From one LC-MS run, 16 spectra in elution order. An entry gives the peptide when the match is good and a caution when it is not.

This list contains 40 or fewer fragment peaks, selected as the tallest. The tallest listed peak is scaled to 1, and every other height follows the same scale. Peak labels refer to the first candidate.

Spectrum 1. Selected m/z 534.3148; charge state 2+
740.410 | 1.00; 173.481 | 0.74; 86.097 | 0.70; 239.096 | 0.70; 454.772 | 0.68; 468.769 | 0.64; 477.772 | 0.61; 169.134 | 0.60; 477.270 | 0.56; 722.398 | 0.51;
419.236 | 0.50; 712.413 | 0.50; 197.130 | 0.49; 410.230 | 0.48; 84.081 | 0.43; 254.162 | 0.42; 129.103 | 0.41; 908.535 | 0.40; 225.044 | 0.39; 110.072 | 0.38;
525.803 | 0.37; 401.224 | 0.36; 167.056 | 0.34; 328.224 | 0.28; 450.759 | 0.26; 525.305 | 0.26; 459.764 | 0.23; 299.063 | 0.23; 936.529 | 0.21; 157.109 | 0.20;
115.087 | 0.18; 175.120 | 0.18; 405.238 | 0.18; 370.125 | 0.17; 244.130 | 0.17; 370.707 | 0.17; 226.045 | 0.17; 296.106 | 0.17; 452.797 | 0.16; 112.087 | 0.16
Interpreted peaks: 740.410 (b(7)), 86.097 (imm L/I), 468.769 (b(9)++), 722.398 (b(7)-H2O), 419.236 (b(8)++), 712.413 (a(7)), 410.230 (b(8)-H2O++), 84.081 (imm K-NH3), 254.162 (b(2)), 908.535 (a(9)), 525.803 (prec-NH3++), 328.224 (y(3)), 459.764 (b(9)-H2O++), 936.529 (b(9)), 370.707 (b(7)++), 112.087 (imm R-NH3)
Candidate sequences:
* RPKPSSSPVI	likely

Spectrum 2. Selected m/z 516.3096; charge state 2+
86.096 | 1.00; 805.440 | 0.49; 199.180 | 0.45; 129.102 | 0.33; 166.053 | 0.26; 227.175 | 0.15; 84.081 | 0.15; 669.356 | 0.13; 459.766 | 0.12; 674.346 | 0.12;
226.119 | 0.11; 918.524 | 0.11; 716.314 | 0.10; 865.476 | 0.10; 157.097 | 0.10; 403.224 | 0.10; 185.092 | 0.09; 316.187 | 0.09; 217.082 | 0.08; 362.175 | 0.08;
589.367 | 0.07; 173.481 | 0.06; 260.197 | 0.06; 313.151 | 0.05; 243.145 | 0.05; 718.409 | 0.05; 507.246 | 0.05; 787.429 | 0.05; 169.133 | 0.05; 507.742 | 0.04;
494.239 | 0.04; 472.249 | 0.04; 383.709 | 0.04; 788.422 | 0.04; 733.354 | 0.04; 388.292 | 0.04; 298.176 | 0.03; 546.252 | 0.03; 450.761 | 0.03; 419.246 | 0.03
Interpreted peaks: 86.096 (imm L/I), 805.440 (y(7)), 199.180 (a(2)), 227.175 (b(2)), 84.081 (imm K-NH3), 459.766 (y(8)++), 918.524 (y(8)), 403.224 (y(7)++), 217.082 (int SE), 589.367 (y(5)), 260.197 (y(2)), 243.145 (int NK), 718.409 (y(6)), 787.429 (y(7)-H2O), 788.422 (y(7)-NH3), 388.292 (y(3)), 450.761 (b(8)++)
Candidate sequences:
* LLSESNKKL	near certain
Mods: none | Precursor error: +2.3 ppm | Bond coverage: 7 of 8 | Protein match: CDK5 regulatory subunit-associated protein 2 (CDK5RAP2, Q96SN8)

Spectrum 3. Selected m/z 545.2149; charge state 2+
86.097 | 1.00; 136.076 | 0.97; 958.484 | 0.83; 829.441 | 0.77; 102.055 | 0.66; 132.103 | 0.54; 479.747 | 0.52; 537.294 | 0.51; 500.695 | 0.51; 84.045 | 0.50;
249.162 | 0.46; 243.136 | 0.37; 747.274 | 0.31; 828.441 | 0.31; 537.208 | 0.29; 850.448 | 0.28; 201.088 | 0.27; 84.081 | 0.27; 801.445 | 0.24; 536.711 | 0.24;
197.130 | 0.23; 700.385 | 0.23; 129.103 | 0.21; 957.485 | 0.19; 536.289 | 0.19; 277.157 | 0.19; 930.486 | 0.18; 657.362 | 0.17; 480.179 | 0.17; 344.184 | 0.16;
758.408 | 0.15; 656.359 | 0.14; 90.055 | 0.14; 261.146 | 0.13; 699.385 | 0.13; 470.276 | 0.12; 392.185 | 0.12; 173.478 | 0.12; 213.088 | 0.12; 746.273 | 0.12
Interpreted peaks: no assignments
Candidate sequences: unidentified

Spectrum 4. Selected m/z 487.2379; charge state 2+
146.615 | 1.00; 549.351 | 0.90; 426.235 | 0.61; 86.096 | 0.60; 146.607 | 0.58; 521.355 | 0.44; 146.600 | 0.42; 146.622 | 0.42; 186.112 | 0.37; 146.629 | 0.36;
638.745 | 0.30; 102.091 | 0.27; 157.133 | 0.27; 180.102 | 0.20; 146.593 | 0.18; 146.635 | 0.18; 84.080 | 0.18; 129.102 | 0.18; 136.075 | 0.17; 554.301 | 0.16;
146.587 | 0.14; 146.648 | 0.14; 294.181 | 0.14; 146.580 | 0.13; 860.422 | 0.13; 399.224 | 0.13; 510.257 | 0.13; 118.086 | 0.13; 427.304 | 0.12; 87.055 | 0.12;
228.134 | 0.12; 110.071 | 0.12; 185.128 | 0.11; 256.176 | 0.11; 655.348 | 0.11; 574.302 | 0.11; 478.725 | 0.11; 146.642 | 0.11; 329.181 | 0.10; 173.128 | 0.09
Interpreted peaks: no assignments
Candidate sequences: not identified

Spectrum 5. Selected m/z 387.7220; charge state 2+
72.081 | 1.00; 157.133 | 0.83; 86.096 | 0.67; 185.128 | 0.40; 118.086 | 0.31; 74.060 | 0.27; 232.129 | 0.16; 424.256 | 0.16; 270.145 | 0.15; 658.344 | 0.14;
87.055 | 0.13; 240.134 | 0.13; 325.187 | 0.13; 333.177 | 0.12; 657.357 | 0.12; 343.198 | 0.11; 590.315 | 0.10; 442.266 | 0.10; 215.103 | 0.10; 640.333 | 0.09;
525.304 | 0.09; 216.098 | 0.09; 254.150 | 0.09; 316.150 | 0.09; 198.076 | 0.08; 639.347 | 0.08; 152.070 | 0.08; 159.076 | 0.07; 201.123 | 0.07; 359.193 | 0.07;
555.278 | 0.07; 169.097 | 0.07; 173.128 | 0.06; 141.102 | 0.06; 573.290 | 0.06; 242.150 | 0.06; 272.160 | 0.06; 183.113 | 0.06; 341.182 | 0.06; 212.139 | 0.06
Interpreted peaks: 72.081 (imm V), 157.133 (a(2)), 86.096 (imm L/I), 185.128 (b(2)), 118.086 (y(1)), 74.060 (imm T), 232.129 (y(2)), 424.256 (b(5)-H2O), 87.055 (imm N), 325.187 (b(4)-H2O), 333.177 (y(3)), 657.357 (b(7)), 343.198 (b(4)), 590.315 (y(6)), 442.266 (b(5)), 215.103 (y(2)-NH3), 640.333 (b(7)-NH3), 525.304 (b(6)-H2O), 216.098 (int TN), 254.150 (int LGT-H2O), 316.150 (y(3)-NH3), 639.347 (b(7)-H2O), 159.076 (int GT), 201.123 (int TV), 359.193 (int GTVT), 173.128 (int TV-CO), 573.290 (y(6)-NH3), 242.150 (b(3)), 272.160 (int LGT), 183.113 (int TV-H2O)
Candidate sequences:
* ALGTVTNV	very likely
Mods: none | Precursor error: +1.5 ppm | Bond coverage: 6 of 7 | Protein match: Activating signal cointegrator 1 complex subunit 3 (ASCC3, Q8N3C0)

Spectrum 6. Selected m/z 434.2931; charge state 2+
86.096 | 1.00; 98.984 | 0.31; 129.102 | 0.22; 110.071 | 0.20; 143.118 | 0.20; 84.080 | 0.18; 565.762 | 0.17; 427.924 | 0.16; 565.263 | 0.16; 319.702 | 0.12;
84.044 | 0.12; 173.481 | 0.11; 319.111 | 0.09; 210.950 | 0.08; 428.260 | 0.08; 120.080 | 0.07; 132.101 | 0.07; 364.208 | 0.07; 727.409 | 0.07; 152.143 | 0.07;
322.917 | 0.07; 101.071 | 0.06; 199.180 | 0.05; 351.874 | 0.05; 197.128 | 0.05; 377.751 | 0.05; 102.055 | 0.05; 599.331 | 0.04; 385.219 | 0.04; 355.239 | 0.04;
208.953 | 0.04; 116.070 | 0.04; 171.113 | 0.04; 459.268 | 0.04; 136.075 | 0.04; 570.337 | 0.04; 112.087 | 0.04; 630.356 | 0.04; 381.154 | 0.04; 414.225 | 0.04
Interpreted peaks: no assignments
Candidate sequences: unidentified

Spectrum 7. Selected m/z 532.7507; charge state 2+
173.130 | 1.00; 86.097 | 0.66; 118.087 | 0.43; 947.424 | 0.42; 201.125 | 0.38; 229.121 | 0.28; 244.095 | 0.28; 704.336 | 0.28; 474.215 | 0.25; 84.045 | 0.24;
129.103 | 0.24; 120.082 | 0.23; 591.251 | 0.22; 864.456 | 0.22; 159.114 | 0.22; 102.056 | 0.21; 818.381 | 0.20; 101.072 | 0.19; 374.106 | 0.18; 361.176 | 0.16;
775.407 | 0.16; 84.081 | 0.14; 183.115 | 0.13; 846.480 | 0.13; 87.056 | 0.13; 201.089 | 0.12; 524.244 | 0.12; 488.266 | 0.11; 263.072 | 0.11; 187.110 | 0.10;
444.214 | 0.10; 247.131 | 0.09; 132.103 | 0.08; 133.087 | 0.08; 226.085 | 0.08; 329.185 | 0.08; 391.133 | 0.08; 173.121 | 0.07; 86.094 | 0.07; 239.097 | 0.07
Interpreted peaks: 86.097 (imm L/I), 118.087 (y(1)), 947.424 (b(8)), 229.121 (y(2)-H2O), 704.336 (b(6)), 84.045 (imm E-H2O), 591.251 (b(5)), 102.056 (imm E), 818.381 (b(7)), 101.072 (imm Q), 361.176 (y(3)), 87.056 (imm N), 524.244 (prec-NH3++), 444.214 (int SLNE), 247.131 (y(2))
Candidate sequences:
* [Acetyl]-M[Oxidation]QVSSLNEV	likely
* TMQSALDAEV	long shot
Different peptides fit this precursor.

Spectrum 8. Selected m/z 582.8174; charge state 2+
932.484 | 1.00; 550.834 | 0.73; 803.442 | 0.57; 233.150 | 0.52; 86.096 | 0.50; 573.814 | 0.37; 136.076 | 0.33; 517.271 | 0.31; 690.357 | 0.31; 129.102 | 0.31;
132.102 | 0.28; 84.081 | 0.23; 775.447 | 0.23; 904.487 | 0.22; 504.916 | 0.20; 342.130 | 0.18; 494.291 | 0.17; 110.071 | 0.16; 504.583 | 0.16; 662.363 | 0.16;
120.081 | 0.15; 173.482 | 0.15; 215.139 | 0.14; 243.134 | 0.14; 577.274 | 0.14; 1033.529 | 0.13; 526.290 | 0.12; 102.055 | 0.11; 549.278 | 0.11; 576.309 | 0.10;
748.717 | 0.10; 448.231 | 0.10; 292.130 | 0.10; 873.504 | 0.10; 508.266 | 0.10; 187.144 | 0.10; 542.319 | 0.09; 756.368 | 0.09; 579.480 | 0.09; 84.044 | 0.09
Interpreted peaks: 932.484 (b(7)), 803.442 (b(6)), 233.150 (y(2)), 86.096 (imm L/I), 573.814 (prec-H2O++), 136.076 (imm Y), 517.271 (b(8)++), 690.357 (b(5)), 132.102 (y(1)), 775.447 (a(6)), 904.487 (a(7)), 662.363 (a(5)), 215.139 (y(2)-H2O), 243.134 (int EL), 577.274 (b(4)), 1033.529 (b(8)), 102.055 (imm E), 549.278 (a(4)), 448.231 (b(3)), 292.130 (b(2)), 873.504 (y(7)), 508.266 (b(8)-H2O++), 84.044 (imm E-H2O)
Candidate sequences:
* YQRELLETL	near certain
Mods: none | Precursor error: +1.4 ppm | Bond coverage: 7 of 8 | Protein match: U3 small nucleolar RNA-associated protein 15 homolog (UTP15, Q8TED0)

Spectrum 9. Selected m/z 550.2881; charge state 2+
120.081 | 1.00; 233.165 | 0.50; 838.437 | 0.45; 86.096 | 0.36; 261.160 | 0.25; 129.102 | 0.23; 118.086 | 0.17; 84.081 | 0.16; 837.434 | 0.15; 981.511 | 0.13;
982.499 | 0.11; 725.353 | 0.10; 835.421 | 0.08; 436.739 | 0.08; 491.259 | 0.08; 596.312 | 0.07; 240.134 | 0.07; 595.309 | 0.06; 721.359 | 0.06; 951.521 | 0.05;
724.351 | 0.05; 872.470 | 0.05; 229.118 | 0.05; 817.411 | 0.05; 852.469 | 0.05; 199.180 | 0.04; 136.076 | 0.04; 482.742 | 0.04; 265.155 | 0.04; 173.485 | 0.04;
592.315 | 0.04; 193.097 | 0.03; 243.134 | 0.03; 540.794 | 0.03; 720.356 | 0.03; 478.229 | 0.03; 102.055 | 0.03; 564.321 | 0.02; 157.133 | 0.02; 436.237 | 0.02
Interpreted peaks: 120.081 (imm F), 118.086 (y(1)), 84.081 (imm K-NH3), 982.499 (b(8)), 725.353 (y(6)-H2O), 835.421 (b(7)), 596.312 (y(5)-H2O), 817.411 (b(7)-H2O), 482.742 (b(8)-H2O++), 265.155 (y(2)), 102.055 (imm E)
Candidate sequences:
* KVEEFTTFV	toss-up

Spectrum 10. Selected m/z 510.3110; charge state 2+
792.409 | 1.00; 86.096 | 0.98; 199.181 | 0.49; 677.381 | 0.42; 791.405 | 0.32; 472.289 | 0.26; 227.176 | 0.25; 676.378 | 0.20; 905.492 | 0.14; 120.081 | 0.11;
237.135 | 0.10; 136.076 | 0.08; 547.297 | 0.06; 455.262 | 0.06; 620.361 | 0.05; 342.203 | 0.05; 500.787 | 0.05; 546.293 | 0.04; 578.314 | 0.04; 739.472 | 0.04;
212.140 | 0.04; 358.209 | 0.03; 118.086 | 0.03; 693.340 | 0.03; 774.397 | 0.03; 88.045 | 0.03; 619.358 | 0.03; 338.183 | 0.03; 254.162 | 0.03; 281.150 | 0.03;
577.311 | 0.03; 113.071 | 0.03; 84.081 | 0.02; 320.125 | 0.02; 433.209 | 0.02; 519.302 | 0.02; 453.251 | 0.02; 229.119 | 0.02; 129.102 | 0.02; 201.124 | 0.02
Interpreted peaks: no assignments
Candidate sequences: no peptide assigned
Seems to contain ions of: LLDGFPRTV/2 at m/z 509.29, with 118.086 (y(1)), 227.176 (b(2)), 342.203 (b(3)), 472.289 (y(4)), 546.293 (b(5)), 619.358 (y(5)), 676.378 (y(6)), 791.405 (y(7))

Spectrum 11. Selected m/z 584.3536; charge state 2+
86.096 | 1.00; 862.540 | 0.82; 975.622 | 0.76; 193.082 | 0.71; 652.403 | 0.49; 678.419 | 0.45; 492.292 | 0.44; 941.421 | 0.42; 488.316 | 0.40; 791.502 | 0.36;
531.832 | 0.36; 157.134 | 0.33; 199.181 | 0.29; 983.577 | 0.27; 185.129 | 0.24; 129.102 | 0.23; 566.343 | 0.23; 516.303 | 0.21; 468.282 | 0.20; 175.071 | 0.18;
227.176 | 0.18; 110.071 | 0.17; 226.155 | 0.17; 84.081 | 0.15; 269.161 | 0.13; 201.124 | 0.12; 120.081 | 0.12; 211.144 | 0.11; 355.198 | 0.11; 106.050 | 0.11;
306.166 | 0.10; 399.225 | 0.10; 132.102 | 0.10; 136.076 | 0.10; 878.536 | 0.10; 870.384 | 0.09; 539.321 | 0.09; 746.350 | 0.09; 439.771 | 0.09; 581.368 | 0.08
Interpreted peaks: 86.096 (imm L/I), 862.540 (b(8)), 975.622 (b(9)), 193.082 (y(2)), 652.403 (b(6)), 678.419 (int PKELPL), 492.292 (y(9)++), 488.316 (b(9)++), 531.832 (b(10)++), 157.134 (a(2)), 199.181 (int LI-CO), 983.577 (y(9)), 185.129 (b(2)), 516.303 (y(5)), 468.282 (int LPKE), 175.071 (y(2)-H2O), 227.176 (int LI), 226.155 (int PK), 84.081 (imm K-NH3), 201.124 (int IS), 211.144 (int LP), 355.198 (int PKE), 106.050 (y(1)), 306.166 (y(3)), 539.321 (b(5))
Candidate sequences:
* ALPKELPLISS	near certain
Mods: none | Precursor error: +1.3 ppm | Bond coverage: 6 of 10 | Protein match: Mesoderm induction early response protein 2 (MIER2, Q8N344)

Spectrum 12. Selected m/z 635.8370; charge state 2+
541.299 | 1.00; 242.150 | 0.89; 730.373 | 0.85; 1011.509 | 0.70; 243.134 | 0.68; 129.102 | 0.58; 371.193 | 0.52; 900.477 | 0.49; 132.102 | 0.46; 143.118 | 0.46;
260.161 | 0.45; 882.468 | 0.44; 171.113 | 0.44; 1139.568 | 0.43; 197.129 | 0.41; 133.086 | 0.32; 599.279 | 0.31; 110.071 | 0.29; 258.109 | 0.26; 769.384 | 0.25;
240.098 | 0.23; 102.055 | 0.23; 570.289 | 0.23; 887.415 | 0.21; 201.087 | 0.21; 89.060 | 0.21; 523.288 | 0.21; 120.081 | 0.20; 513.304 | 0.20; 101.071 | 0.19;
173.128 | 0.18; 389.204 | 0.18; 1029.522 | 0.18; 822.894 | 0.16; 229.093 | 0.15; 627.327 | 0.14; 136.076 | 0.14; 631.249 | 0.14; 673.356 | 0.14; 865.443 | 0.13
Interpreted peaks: 541.299 (b(6)), 242.150 (b(3)), 730.373 (y(7)), 1011.509 (b(11)), 243.134 (y(2)-NH3), 371.193 (b(4)), 900.477 (y(9)), 132.102 (y(1)), 143.118 (a(2)), 260.161 (y(2)), 882.468 (b(10)), 171.113 (b(2)), 1139.568 (b(12)), 258.109 (int EQ), 769.384 (b(9)), 240.098 (int EQ-H2O), 102.055 (imm E), 201.087 (int AE), 523.288 (b(6)-H2O), 513.304 (a(6)), 101.071 (imm Q), 389.204 (y(3)), 1029.522 (y(10)), 229.093 (int GGN), 627.327 (prec-NH3++), 673.356 (y(6)), 865.443 (b(10)-NH3)
Candidate sequences:
* GLAEGLGGNIEQL	very likely
Mods: none | Precursor error: +2.3 ppm | Bond coverage: 9 of 12

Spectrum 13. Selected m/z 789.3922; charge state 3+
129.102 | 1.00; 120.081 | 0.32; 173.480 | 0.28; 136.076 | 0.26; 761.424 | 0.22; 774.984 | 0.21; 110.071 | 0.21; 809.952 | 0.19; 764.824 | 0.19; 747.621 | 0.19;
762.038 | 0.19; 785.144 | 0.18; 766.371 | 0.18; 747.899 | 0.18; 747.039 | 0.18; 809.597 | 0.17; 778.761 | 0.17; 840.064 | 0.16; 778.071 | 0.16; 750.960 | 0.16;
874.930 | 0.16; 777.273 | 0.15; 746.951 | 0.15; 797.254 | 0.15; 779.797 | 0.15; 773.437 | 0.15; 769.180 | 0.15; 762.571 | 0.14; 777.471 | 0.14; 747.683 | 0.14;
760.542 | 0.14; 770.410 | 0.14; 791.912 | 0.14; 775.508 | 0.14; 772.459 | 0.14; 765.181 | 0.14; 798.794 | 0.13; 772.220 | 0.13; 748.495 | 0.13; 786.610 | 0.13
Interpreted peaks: no assignments
Candidate sequences: not identified

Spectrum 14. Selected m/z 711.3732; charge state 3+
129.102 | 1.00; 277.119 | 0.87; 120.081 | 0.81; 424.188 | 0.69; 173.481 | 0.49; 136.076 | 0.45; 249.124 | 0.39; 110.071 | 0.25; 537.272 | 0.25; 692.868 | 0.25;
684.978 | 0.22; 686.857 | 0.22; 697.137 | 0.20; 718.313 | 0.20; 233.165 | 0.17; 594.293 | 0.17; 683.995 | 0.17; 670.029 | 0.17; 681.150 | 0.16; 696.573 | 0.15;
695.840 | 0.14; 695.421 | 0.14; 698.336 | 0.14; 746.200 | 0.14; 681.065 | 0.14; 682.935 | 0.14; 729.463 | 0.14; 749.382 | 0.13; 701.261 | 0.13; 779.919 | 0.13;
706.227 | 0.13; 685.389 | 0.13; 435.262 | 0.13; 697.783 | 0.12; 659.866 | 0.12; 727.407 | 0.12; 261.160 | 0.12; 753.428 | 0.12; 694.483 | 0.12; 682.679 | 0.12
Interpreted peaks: no assignments
Candidate sequences: unassigned

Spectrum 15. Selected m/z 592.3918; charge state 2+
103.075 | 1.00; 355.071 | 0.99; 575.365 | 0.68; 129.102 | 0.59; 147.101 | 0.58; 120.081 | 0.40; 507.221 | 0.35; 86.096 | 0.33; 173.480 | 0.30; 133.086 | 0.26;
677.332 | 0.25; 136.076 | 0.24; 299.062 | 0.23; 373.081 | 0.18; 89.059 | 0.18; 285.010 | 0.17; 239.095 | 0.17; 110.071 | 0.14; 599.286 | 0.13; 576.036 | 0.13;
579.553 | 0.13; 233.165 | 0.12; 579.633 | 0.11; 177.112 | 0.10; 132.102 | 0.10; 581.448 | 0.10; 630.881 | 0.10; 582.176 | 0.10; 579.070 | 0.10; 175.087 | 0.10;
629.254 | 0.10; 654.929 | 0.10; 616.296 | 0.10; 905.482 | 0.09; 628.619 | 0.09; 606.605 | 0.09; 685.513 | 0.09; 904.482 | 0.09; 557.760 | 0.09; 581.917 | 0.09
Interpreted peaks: no assignments
Candidate sequences: no reliable match

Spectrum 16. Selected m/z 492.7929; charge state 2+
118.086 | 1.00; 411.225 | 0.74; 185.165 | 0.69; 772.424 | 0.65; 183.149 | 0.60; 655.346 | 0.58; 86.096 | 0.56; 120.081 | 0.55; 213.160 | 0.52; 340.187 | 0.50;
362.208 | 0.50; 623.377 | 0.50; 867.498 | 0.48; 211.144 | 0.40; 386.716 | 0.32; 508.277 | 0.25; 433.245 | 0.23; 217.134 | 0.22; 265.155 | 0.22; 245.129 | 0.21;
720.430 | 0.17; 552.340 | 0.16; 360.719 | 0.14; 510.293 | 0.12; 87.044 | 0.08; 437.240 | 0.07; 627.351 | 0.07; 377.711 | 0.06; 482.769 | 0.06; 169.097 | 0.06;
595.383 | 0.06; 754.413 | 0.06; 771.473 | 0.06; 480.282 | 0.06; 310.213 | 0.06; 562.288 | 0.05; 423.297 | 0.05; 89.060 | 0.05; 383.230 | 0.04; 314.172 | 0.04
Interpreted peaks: 118.086 (y(1)), 185.165 (int LV-CO), 183.149 (a(2)), 655.346 (b(6)), 86.096 (imm L/I), 213.160 (int LV), 340.187 (b(3)), 867.498 (b(8)), 211.144 (b(2)), 433.245 (y(4)), 552.340 (b(5)), 627.351 (a(6))
Candidate sequences:
* PLELVCLVV	likely

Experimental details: The material is from Homo sapiens. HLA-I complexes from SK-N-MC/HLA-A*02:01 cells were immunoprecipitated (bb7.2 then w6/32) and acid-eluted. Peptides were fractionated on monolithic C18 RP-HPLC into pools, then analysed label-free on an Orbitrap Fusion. Recorded for this sample: run type: fraction series; strain: SK-N-MC expressing HLA-A*02:01; material: cells; health: Ewing sarcoma; treatment: interferon gamma; dose: 100 IU/mL; time: 24 h; extract: HLA class I peptides (bb7.2 immunoprecipitation); fraction: 3. No digest: the peptides were measured without adding a protease. Measured on Orbitrap Fusion (HCD).